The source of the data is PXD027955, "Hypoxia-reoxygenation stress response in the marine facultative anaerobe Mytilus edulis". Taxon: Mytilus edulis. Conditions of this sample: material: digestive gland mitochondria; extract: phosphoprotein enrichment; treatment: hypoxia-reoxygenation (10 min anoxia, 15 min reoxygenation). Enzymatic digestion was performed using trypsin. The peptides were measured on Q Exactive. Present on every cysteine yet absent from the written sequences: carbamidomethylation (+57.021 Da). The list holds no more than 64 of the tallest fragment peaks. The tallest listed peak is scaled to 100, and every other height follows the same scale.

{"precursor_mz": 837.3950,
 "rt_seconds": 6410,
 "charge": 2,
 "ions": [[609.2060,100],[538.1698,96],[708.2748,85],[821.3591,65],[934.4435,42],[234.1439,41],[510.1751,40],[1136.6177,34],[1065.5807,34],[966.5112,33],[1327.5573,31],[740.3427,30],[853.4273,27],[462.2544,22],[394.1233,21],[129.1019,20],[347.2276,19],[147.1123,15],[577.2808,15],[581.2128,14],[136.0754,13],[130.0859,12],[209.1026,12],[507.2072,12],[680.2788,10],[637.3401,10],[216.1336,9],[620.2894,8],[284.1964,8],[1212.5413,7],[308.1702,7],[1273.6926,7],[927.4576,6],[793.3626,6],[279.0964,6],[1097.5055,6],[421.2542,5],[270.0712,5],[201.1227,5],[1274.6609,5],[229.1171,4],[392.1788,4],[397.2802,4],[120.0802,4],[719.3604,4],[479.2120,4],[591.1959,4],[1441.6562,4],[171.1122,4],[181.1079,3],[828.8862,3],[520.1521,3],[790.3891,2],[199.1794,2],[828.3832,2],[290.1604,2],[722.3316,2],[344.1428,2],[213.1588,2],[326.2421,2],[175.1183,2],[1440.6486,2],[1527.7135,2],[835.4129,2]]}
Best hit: DN[Ammonia-loss]GMHAVIIYDDLSK (0.70)
Precursor neutral mass: 1672.775 Da
Interpreted peaks:
129.1019,y1-H2O
130.0859,y1-NH3
136.0754,imm. Y
147.1123,y1
171.1122,AV internal
181.1079,HA-CO internal
201.1227,LS internal
209.1026,HA internal
213.1588,VI internal
216.1336,y2-H2O
229.1171,DL internal
234.1439,y2
270.0712,b3
279.0964,YD internal
284.1964,AVI internal
308.1702,HAV internal
326.2421,VII internal
344.1428,DDL internal
347.2276,y3
392.1788,IYD internal
394.1233,YDD internal
397.2802,AVII internal
421.2542,HAVI internal
462.2544,y4
507.2072,IYDD internal
510.1751,a5
538.1698,b5
577.2808,y5
581.2128,a6
591.1959,b6-H2O
609.2060,b6
637.3401,y11++
680.2788,a7
708.2748,b7
722.3316,y6-H2O
740.3427,y6
793.3626,a8
821.3591,b8
828.3832,precursor-H2O++
828.8862,precursor-NH3++
835.4129,y7-H2O
853.4273,y7
934.4435,b9
966.5112,y8
1065.5807,y9
1097.5055,b10
1136.6177,y10
1212.5413,b11
1327.5573,b12
1440.6486,b13